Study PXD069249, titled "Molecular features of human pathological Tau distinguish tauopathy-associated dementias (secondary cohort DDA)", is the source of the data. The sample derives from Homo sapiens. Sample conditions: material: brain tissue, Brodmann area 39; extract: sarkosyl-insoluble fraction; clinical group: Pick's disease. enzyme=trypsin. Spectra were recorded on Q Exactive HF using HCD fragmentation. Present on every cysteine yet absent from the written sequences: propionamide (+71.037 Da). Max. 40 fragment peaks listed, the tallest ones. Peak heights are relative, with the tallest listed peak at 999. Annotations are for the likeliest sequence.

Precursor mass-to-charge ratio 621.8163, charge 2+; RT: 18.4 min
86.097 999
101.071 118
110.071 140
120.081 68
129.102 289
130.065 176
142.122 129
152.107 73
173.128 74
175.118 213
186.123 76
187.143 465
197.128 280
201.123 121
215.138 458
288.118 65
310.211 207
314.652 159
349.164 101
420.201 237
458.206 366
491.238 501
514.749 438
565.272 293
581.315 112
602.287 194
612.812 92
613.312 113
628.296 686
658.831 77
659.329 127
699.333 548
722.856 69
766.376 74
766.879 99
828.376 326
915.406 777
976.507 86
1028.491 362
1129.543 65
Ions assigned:
86.097,imm. L/I
110.071,imm. H
173.128,int LS-CO
175.118,y1+
187.143,a2+
197.128,b2-H2O+
201.123,int LS
215.138,b2+
288.118,int SEA
310.211,b3-H2O+
314.652,y5++
349.164,y2+
420.201,y3+
458.206,y8++
491.238,y4+
514.749,y9++
565.272,y10++
612.812,prec-H2O++
613.312,prec-H2O++ 13C
628.296,y5+
699.333,y6+
828.376,y7+
915.406,y8+
1028.491,y9+
1129.543,y10+
Candidate: LTLSEAHAACR
Reliability: 0.99
PTMs: only the fixed ones
Elemental formula: C51H87N17O17S
Monoisotopic mass: 1241.6187 Da
Precursor mass error: -0.5 ppm
Matched intensity: 82%
Bond coverage: 10 of 10
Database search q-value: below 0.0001